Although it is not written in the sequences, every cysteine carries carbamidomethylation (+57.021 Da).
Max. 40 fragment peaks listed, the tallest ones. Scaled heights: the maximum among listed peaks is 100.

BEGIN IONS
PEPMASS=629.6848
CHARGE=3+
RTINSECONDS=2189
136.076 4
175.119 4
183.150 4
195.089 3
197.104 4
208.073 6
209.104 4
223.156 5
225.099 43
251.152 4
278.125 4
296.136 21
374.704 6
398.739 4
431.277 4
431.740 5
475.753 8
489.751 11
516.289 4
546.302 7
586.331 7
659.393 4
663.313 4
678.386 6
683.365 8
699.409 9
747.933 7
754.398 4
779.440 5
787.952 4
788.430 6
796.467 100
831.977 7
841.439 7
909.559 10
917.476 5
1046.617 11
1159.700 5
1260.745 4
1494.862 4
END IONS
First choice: SHAPPHTLHIPLSNLPR (0.99)
Elemental formula: C85H135N27O22 | Theoretical neutral mass: 1886.0275 Da | Share of listed intensity explained: 78% | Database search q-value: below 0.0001 | Source protein: DHHA2 domain-containing protein (FUG_LOCUS89272, A0A4E9DNE1) | Residues: 56-72 | Precursor neutral mass: 1886.033 Da | Residues whose order the peaks leave open: S1-H2, P5-H6, P11-L12, S13-P16
Fragment assignments: y(1) (175.12); a(2) (197.10); int HA (209.10); int LH-CO (223.16); b(2) (225.10); int LH (251.15); b(3)-H2O (278.13); b(3) (296.14); y(7)(2+) (398.74); b(9)(2+) (489.75); int PPHTL (546.30); y(5) (586.33); int PPHTLH (683.37); y(13)(2+) (747.93); y(7)-NH3 (779.44); y(14)-NH3(2+) (787.95); y(7) (796.47); y(15)(2+) (831.98); b(8) (841.44); y(8) (909.56); y(9) (1046.62); y(10) (1159.70); y(11) (1260.75); y(13) (1494.86)

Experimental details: The biological source of the sample is Fusarium graminearum. Conditions of this sample: extract: stress granule-enriched fraction. Enzyme: trypsin. Note that the instrument was Q Exactive.